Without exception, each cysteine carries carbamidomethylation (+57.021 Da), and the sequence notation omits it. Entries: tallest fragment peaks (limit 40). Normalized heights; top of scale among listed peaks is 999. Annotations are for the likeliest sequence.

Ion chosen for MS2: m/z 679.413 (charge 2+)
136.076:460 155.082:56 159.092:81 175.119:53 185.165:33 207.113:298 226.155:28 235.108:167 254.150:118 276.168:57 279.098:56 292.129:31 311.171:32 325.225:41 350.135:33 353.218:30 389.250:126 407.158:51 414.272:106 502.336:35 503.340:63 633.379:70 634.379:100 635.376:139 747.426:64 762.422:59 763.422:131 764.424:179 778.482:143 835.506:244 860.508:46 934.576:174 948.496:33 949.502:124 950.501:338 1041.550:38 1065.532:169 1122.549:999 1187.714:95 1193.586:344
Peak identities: y4 = 414.27 | y8 = 778.48 | y9 +G = 835.51 | y10 +V = 934.58 | y13 +PGV = 1187.71
Peptide: GLPGVVGPPGLPGIK 90%
Chemical formula: C64H108N16O16 | Monoisotopic mass: 1356.8129 Da | Cleavages seen: 5 of 14 | Protein's organism: Trichoplusia ni | Measured neutral mass: 1356.811 Da | Order taken from the database: G1-L2, P3-V5, P8-L11, P12-K15

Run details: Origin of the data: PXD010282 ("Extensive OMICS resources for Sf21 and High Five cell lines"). The study's record names Spodoptera frugiperda and Trichoplusia ni. Sample conditions: strain: High Five; material: cells; extract: tryptic peptides, high pH reversed-phase prefractionated; method: MaxQuant Andromeda peak list, HCD FTMS. The protein sample was treated with trypsin for digestion. Processing: isotope clusters collapsed and converted to charge 1; other peaks left as measured.